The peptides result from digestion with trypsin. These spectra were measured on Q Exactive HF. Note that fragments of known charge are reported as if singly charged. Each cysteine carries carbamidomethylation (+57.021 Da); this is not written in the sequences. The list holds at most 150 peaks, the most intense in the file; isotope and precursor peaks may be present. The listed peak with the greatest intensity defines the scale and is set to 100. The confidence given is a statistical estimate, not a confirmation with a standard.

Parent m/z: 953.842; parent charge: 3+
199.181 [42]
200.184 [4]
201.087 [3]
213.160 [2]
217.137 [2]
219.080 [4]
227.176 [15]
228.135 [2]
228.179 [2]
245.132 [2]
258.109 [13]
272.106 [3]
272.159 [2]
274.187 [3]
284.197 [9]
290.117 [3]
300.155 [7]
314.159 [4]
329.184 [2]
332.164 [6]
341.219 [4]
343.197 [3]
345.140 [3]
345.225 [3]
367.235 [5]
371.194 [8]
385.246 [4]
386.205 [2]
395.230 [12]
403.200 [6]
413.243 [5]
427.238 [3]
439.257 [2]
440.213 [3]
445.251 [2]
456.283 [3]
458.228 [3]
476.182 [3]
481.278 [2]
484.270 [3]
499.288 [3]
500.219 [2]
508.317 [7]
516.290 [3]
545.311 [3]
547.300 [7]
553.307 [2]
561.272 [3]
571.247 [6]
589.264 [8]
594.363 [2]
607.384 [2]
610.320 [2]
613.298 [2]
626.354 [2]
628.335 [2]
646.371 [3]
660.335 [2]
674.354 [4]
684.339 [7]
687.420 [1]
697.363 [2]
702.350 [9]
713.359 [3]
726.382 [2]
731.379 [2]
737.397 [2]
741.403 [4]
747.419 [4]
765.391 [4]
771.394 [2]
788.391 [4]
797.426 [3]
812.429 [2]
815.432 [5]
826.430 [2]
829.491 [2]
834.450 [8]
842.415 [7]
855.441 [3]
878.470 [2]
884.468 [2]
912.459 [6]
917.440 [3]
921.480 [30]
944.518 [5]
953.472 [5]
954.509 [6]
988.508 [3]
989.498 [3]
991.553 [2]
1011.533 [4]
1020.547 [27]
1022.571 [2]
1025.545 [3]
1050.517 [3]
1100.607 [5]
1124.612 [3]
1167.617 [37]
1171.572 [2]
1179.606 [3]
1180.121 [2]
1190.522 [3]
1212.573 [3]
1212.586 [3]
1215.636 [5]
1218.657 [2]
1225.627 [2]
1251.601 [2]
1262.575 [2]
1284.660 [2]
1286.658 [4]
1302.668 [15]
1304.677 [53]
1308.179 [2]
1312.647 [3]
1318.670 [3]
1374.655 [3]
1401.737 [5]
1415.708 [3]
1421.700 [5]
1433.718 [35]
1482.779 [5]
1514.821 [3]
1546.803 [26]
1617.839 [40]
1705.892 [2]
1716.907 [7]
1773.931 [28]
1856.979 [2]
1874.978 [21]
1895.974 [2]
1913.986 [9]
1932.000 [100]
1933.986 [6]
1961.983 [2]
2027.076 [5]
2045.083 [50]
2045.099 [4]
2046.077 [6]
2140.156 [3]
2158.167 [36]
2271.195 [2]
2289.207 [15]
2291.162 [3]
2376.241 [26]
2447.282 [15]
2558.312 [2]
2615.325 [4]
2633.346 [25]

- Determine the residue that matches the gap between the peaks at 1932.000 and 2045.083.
  The interval measures 113.083 and matches leucine or isoleucine (L/I), residue mass 113.084.

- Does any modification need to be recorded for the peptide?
  No, none to report.

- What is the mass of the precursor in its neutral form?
  2858.504 Da [(m/z − 1.00728) × 3].

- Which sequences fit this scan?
  1) LIGEASMLIGTGVALEHFVSSTVSWVR: 99%

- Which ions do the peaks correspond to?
  274.187 (y(2)); 547.300 (y(4)); 646.371 (y(5)); 747.419 (y(6)); 834.450 (y(7)); 921.480 (y(8)); 1020.547 (y(9)); 1167.617 (y(10)); 1304.677 (y(11)); 1433.718 (y(12)); 1546.803 (y(13)); 1617.839 (y(14)); 1716.907 (y(15)); 1773.931 (y(16)); 1874.978 (y(17)); 1932.000 (y(18)); 2045.083 (y(19)); 2158.167 (y(20)); 2289.207 (y(21)); 2376.241 (y(22)); 2447.282 (y(23)); 2633.346 (y(25)); 227.176 (b(2)); 284.197 (b(3)); 413.243 (b(4)); 702.350 (b(7)); 815.432 (b(8)); 1286.658 (y(11)-H2O); 1415.708 (y(12)-H2O); 765.391 (y(13)-NH3++); 878.470 (y(16)-H2O++); 1856.979 (y(17)-H2O); 1913.986 (y(18)-H2O); 2027.076 (y(19)-H2O); 2140.156 (y(20)-H2O); 2271.195 (y(21)-H2O); 1215.636 (y(23)-NH3++); 2558.312 (y(24)-H2O); 2615.325 (y(25)-H2O); 1308.179 (y(25)-H2O++); 395.230 (b(4)-H2O); 684.339 (b(7)-H2O); 797.426 (b(8)-H2O); 1284.660 (b(25)-H2O++); 199.181 (a(2)); 385.246 (a(4)); 674.354 (a(7)); 201.087 (internal EA); 217.137 (internal ML-CO); 219.080 (internal SM); 228.135 (internal GVA); 245.132 (internal ML); 258.109 (internal GEA); 272.106 (internal ASM-H2O); 272.159 (internal IGT); 290.117 (internal ASM); 300.155 (internal IGE); 329.184 (internal IGTG); 332.164 (internal SML); 341.219 (internal GVAL); 345.140 (internal GEAS); 371.194 (internal IGEA); 403.200 (internal ASML); 445.251 (internal SMLI); 200.184 (a(2) M+1); 228.179 (b(2) M+1); 2046.077 (y(19) M+1)

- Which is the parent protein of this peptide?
  YbjN domain-containing protein (SRIMR7_20745, A0ABY3Z388), residues 120 to 146.

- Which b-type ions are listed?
  b2, b3, b4, b7 and b8.

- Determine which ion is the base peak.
  The signal at m/z 1932.000 corresponds to y(18), namely the last 18 residues (GTGVALEHFVSSTVSWVR), charge 1+.